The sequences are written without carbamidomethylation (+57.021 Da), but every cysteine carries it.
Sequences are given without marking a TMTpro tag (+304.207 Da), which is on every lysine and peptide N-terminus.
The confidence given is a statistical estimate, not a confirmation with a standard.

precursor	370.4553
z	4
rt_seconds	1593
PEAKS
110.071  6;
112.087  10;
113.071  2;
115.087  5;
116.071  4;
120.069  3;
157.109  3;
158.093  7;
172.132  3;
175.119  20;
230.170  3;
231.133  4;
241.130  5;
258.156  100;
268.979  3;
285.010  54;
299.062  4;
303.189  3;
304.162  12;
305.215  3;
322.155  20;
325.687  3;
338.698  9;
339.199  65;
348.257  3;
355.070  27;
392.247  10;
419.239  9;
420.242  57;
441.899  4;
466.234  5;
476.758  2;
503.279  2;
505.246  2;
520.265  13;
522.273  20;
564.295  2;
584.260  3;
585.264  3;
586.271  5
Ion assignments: 175.119 y1, 304.162 y2, 466.234 y8++, 392.247 b1, 157.109 y1-H2O, 158.093 y1-NH3, 112.087 immonium R-NH3, 305.215 whole tag
Best match: SRPTASRDER - 0.90
Precursor error: -0.1 ppm
Cleavages seen: 4 of 9
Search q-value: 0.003
Source protein: Disco-interacting protein 2 homolog A (DIP2A, Q14689)
Protein positions: 82-91
Species: Homo sapiens

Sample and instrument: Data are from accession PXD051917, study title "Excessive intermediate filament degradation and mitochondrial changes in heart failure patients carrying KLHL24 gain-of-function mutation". Sample: Homo sapiens. The proteins underwent trypsin digestion. For these measurements the instrument was Orbitrap Exploris 480 and fragmentation was done by HCD.